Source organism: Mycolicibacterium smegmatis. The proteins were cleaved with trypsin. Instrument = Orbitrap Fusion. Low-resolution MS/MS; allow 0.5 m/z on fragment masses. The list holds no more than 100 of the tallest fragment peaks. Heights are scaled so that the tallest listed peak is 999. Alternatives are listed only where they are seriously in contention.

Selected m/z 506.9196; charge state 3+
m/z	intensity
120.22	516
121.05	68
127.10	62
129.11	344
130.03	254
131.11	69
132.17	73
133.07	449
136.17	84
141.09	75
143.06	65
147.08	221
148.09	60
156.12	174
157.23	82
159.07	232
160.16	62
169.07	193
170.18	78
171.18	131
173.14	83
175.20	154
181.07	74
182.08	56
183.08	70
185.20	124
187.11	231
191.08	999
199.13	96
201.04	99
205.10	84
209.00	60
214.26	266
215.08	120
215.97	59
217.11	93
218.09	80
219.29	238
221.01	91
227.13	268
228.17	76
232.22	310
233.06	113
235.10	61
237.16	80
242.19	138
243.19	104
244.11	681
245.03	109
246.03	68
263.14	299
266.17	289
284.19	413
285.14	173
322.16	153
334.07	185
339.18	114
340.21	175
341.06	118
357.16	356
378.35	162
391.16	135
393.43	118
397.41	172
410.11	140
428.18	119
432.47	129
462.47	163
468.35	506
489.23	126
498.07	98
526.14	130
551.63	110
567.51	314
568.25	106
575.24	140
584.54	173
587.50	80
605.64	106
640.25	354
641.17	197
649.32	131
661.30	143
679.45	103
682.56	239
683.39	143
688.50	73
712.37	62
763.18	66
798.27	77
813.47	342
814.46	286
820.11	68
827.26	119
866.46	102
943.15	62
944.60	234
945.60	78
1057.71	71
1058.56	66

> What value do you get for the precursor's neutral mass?
The value is 1517.737 Da, the product of (m/z − 1.00728) and 3.

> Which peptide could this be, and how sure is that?
AFDQLMMDVALHK (99%)

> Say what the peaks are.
{"191.08": "a2", "120.22": "immonium F", "468.35": "y4", "284.19": "y2", "129.11": "y1-H2O", "813.47": "y7", "567.51": "y5", "682.56": "y6", "219.29": "b2", "944.60": "y8", "147.08": "y1", "397.41": "y3", "462.47": "b4", "575.24": "b5", "945.60": "y8 isotope", "1057.71": "y9"}